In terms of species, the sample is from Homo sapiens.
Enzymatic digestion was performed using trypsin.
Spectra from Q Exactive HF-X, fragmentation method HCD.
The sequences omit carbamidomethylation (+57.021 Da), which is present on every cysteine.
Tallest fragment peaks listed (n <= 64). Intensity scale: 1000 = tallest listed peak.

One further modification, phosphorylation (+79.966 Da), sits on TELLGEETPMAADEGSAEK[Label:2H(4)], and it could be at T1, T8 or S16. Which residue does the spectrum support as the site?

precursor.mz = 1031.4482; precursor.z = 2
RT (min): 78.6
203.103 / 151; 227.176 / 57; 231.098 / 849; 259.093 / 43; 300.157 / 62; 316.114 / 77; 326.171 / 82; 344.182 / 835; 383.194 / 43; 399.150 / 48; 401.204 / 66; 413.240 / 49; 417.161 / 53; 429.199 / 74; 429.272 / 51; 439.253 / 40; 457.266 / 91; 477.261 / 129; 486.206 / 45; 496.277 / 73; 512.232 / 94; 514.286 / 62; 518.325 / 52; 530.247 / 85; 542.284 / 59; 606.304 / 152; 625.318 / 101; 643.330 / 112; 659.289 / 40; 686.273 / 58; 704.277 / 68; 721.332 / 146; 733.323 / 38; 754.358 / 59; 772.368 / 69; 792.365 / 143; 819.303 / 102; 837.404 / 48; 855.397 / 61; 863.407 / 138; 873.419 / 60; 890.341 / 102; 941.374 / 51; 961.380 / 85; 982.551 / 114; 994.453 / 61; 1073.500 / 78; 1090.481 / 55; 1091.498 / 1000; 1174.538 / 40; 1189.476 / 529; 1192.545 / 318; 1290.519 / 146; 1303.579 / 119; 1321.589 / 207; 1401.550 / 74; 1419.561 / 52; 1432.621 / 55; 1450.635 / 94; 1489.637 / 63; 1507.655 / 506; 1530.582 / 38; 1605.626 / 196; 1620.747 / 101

It is on S16, making the peptide TELLGEETPMAADEGS[Phospho]AEK[Label:2H(4)]. The evidence from y7 at 819.303, y8 at 890.341 and y11 at 1189.476 fits S16 and not T8. S16, not T1, is consistent with b2 at 231.098, b3 at 344.182 and y11 at 1189.476.

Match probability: 99%
Annotated peaks: y11-H3PO4 at 1091.498 | b2 at 231.098 | b3 at 344.182 | y11 at 1189.476 | y15-H3PO4 at 1507.655 | y12-H3PO4 at 1192.545 | y13-H3PO4 at 1321.589 | y15 at 1605.626 | y6-H3PO4 at 606.304 | a2 at 203.103 | y12 at 1290.519 | y7-H3PO4 at 721.332 | y8-H3PO4 at 792.365 | y9-H3PO4 at 863.407 | y5-H3PO4 at 477.261 | b6 at 643.330 | y7 at 819.303 | y8 at 890.341 | b6-H2O at 625.318 | y16-H3PO4 at 1620.747 | y14-H3PO4 at 1450.635 | b4 at 457.266 | y9 at 961.380 | b3-H2O at 326.171 | int GEE at 316.114 | int LGEE at 429.199 | y13-H2O at 1401.550 | b5-H2O at 496.277 | b7 at 772.368 | y6 at 704.277 | int LGE at 300.157 | b5 at 514.286 | y10-H3PO4 at 994.453 | b8 at 873.419 | b7-H2O at 754.358 | y6-H2O at 686.273 | int LL at 227.176 | int GEET at 417.161 | y13 at 1419.561 | a4 at 429.272 | int ELLG at 413.240 | int EE at 259.093 | b4-H2O at 439.253 | y14-H2O at 1530.582